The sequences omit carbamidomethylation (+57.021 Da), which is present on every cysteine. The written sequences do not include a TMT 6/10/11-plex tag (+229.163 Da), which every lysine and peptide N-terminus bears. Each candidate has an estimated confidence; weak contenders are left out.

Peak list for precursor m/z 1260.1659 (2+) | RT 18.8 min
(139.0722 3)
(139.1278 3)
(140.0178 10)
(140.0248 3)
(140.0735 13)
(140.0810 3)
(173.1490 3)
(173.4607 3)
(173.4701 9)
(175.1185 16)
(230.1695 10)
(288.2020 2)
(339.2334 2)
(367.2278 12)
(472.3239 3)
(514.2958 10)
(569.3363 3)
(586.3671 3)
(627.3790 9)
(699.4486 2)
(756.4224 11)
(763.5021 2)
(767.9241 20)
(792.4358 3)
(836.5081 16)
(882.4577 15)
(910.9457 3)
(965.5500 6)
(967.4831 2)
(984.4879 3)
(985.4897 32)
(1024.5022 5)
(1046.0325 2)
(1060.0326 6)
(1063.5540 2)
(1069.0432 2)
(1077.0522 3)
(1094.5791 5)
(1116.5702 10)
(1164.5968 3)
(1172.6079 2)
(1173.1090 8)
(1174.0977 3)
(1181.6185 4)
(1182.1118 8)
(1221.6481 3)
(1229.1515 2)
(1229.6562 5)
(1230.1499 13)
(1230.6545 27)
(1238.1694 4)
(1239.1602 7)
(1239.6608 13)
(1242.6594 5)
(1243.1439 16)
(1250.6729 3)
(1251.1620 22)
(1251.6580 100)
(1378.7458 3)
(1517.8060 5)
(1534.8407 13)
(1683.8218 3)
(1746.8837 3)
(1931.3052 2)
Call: HFIEGGDLGNREEHINALIR (0.99)
Modifications: only the fixed ones
Molecular formula: C107[13C]4H176N33[15N]O33
Calculated monoisotopic mass: 2518.3244 Da
Precursor mass error: -2.8 ppm
Intensity explained: 65%
Bonds covered: 13 of 19
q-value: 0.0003
Measured neutral mass: 2518.317 Da
Residues whose order the peaks leave open: G5-D7, L8-E12
Annotation: 1251.66 is precursor-NH3 2+, 985.49 is b_7, 1251.16 is precursor-H2O 2+, 767.92 is y_13 2+, 175.12 is y_1, 836.51 is y_7, 882.46 is y_16 2+, 1534.84 is y_13, 367.23 is b_1, 756.42 is b_4, 230.17 is cleaved tag, 514.30 is b_2, 1116.57 is b_18 2+, 627.38 is b_3, 1173.11 is b_19 2+, 1060.03 is b_17 2+, 965.55 is y_8, 1517.81 is y_13-NH3, 1024.50 is b_16 2+, 910.95 is b_14 2+, 586.37 is y_5, 1077.05 is y_19 2+, 1746.88 is y_16-NH3, 472.32 is y_4, 1164.60 is b_19-NH3 2+, 1683.82 is b_13, 569.34 is y_5-NH3, 288.20 is y_2, 339.23 is a_1, 967.48 is b_15 2+, 699.45 is y_6

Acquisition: The sample under study is from Thermochaetoides thermophila. Recorded for this sample: strain: CGMCC 3.17990; material: mycelium; medium: CCM medium; time: 3 days growth; temperature: 30, 50 and 55 °C mixed in one TMT set; fraction: 17. Digest: trypsin. Which instrument and fragmentation? Q Exactive Plus and HCD.